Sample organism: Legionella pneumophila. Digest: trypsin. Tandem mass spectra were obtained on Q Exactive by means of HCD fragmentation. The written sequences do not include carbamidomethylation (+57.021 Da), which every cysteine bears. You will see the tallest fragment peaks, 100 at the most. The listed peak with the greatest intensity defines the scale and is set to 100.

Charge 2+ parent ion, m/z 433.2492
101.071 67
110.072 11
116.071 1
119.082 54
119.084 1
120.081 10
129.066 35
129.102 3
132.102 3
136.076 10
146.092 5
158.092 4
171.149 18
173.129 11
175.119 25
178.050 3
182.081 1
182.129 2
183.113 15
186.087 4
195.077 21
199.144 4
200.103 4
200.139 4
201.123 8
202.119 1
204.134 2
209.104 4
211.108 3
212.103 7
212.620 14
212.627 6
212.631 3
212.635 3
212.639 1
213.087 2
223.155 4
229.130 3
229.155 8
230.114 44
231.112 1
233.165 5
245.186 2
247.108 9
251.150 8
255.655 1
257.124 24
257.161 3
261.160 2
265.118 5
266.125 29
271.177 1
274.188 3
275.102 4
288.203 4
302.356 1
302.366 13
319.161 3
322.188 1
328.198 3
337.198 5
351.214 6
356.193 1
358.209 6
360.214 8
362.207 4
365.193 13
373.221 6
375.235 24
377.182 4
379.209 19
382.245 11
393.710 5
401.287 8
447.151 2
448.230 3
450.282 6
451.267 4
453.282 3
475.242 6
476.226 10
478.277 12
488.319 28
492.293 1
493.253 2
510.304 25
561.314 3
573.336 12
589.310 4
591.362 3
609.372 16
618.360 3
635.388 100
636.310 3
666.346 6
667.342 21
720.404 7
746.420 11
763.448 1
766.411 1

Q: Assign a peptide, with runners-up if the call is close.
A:
1. GAQVGAHIL, 0.98

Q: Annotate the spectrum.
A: 101.071 (a2); 110.072 (H immonium); 129.066 (b2); 132.102 (y1); 229.130 (a3); 245.186 (y2); 255.655 (y5++); 257.124 (b3); 266.125 (internal-GAH); 322.188 (internal-AHI); 328.198 (a4); 356.193 (b4); 365.193 (internal-VGAH); 379.209 (internal-GAHI); 382.245 (y3); 453.282 (y4); 510.304 (y5); 609.372 (y6); 720.404 (y7-NH3)
Likely also present: TQFITVR [z=2] - 175.119 (y1); 230.114 (b2); 274.188 (y2); 375.235 (y3); 377.182 (b3); 488.319 (y4); 635.388 (y5); 763.448 (y6)